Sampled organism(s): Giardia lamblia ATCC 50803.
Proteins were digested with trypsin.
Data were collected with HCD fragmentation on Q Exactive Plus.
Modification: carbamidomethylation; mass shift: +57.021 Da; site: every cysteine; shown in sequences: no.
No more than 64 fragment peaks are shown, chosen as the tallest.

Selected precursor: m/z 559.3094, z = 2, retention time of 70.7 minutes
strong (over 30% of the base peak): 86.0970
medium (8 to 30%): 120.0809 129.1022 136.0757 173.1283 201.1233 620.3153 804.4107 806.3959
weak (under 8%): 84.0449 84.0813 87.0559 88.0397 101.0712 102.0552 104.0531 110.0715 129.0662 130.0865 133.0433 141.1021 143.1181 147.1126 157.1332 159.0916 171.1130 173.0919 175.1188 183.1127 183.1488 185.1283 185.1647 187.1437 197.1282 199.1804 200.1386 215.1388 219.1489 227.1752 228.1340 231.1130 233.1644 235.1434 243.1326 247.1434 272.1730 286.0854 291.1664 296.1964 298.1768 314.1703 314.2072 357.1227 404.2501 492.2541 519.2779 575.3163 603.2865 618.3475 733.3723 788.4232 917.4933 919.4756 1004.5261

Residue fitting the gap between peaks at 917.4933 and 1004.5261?
The spacing of 87.0328 matches serine (S), whose residue mass is 87.0320.

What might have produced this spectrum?
LSIADVDLSGK (almost certain, 99%)

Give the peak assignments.
- y1, 147.1126
- y3, 291.1664
- y4, 404.2501
- y5, 519.2779
- y6, 618.3475
- y7, 733.3723
- y8, 804.4107
- y9, 917.4933
- y10, 1004.5261
- b2, 201.1233
- b3, 314.2072
- y1-18, 129.1022
- y1-17, 130.0865
- b2-18, 183.1127
- b3-18, 296.1964
- a2, 173.1283
- int. IA-28, 157.1332
- int. IA, 185.1283
- imm K-17, 84.0813
- imm L/I, 86.0970
- imm D, 88.0397